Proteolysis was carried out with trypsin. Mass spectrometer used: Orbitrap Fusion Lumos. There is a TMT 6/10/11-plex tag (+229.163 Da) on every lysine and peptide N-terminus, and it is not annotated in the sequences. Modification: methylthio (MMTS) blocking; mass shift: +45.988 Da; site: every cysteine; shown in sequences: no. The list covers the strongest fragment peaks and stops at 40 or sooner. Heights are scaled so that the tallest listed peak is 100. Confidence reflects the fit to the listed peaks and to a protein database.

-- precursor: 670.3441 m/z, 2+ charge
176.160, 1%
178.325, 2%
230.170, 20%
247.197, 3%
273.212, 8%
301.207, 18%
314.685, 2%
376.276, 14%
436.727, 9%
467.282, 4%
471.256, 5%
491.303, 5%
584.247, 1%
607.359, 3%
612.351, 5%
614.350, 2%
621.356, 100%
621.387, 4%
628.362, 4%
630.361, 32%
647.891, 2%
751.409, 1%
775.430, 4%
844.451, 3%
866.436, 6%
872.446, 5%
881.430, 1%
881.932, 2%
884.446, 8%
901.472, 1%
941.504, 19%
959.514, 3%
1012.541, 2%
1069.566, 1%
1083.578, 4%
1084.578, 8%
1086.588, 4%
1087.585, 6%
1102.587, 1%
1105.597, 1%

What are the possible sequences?
APS(+79.97)FHDK, 99%

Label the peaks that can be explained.
ion	m/z
whole tag	230.170
a1	273.212
b1	301.207
y1	376.276
b3-H3PO4	467.282
y6-H3PO4^2	471.256
y2	491.303
b4-H3PO4	614.350
precursor-H3PO4^2	621.356
y3	628.362
b5-H3PO4	751.409
y4	775.430
y5-H3PO4	844.451
b6-H3PO4	866.436
y6-H3PO4	941.504

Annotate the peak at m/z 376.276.
For m/z 376.276, the assignment is y1: the last residue (K), charge 1+.

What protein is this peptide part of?
Cytochrome c oxidase subunit 7B, mitochondrial (Cox7b, P56393), residues 30 to 36.

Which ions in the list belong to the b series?
b1.

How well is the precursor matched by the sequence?
Theoretical m/z = 670.3442, thus error = -0.2 ppm.